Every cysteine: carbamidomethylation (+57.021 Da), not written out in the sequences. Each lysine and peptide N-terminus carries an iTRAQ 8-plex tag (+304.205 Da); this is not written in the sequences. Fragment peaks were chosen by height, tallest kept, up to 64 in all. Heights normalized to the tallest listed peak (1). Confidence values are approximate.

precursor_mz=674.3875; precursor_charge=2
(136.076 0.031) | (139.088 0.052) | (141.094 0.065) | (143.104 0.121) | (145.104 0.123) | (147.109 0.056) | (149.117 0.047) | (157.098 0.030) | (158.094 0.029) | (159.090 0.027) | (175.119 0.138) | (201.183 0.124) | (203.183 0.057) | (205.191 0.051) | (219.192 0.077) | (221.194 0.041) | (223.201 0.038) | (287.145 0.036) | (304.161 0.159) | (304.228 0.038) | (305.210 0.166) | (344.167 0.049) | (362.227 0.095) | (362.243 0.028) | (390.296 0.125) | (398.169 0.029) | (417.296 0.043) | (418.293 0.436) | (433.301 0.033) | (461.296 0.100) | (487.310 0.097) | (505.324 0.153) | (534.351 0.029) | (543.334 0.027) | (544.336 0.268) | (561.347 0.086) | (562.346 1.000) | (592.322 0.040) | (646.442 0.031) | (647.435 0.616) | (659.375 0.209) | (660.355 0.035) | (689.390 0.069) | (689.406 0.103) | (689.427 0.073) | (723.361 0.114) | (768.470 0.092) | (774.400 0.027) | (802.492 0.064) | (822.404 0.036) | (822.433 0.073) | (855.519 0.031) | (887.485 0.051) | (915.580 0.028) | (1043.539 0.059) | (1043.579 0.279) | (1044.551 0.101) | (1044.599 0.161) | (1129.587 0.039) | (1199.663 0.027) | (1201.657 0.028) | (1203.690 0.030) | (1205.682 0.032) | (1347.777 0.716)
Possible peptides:
1. GVIDLIEER | 0.90
Modified residues: only the fixed ones
Calculated monoisotopic mass: 1346.7712 Da
Precursor mass error: -8.0 ppm
Share of listed intensity explained: 26%
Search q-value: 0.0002
Protein match: Elongation factor G, mitochondrial (GFM1, A0ABI7WXX5)
Location: 216-224
Organism: Felis catus
Observed mass: 1346.760 Da
Order not fixed by the main ion series: none
Matched peaks:
(136.076 0.031) none | (139.088 0.052) none | (141.094 0.065) none | (143.104 0.121) none | (145.104 0.123) none | (147.109 0.056) none | (149.117 0.047) none | (157.098 0.030) none | (158.094 0.029) y1-NH3 | (159.090 0.027) none | (175.119 0.138) y1 | (201.183 0.124) none | (203.183 0.057) none | (205.191 0.051) none | (219.192 0.077) none | (221.194 0.041) none | (223.201 0.038) none | (287.145 0.036) none | (304.161 0.159) y2 | (304.228 0.038) none | (305.210 0.166) intact tag | (344.167 0.049) none | (362.227 0.095) b1 | (362.243 0.028) none | (390.296 0.125) none | (398.169 0.029) none | (417.296 0.043) none | (418.293 0.436) none | (433.301 0.033) a2 | (461.296 0.100) b2 | (487.310 0.097) none | (505.324 0.153) none | (534.351 0.029) none | (543.334 0.027) none | (544.336 0.268) none | (561.347 0.086) none | (562.346 1.000) none | (592.322 0.040) none | (646.442 0.031) none | (647.435 0.616) none | (659.375 0.209) y5 | (660.355 0.035) none | (689.390 0.069) none | (689.406 0.103) b4 | (689.427 0.073) none | (723.361 0.114) none | (768.470 0.092) none | (774.400 0.027) y6 | (802.492 0.064) b5 | (822.404 0.036) none | (822.433 0.073) none | (855.519 0.031) none | (887.485 0.051) y7 | (915.580 0.028) b6 | (1043.539 0.059) none | (1043.579 0.279) none | (1044.551 0.101) none | (1044.599 0.161) none | (1129.587 0.039) none | (1199.663 0.027) none | (1201.657 0.028) none | (1203.690 0.030) none | (1205.682 0.032) none | (1347.777 0.716) precursor

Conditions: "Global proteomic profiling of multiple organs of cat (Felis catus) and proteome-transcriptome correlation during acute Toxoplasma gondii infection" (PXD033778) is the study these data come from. Sample from Felis catus. The protease here was trypsin. For these measurements the instrument was TripleTOF 5600.